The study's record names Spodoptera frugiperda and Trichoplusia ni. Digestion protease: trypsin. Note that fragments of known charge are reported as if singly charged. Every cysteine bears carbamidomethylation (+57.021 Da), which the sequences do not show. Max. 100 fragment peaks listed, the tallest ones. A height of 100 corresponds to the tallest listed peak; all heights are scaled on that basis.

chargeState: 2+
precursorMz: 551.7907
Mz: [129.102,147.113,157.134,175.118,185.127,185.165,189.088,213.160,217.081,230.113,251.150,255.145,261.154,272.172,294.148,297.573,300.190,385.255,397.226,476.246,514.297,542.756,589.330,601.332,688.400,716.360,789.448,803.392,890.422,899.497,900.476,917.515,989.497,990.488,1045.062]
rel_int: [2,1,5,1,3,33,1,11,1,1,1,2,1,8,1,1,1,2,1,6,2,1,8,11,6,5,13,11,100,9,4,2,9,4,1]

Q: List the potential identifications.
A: IVSSDSEIPR, high, 99%

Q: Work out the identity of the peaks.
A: 890.422 is y8; 185.165 is a2; 213.160 is b2; 803.392 is y7; 601.332 is y5; 989.497 is y9; 272.172 is y2; 716.360 is y6; 385.255 is y3; 514.297 is y4; 255.145 is y2-NH3; 300.190 is b3; 217.081 is int(SE); 189.088 is int(SE-CO); 175.118 is y1

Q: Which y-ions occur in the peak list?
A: y1, y2, y3, y4, y5, y6, y7, y8 and y9.

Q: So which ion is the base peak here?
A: The signal at m/z 890.422 corresponds to y8, namely the last 8 residues (SSDSEIPR), charge 1+.

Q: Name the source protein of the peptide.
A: Uncharacterized protein LOC113492127 isoform X1 (LOC113492127, A0A7E5VAF0, Trichoplusia ni), residues 751 to 760.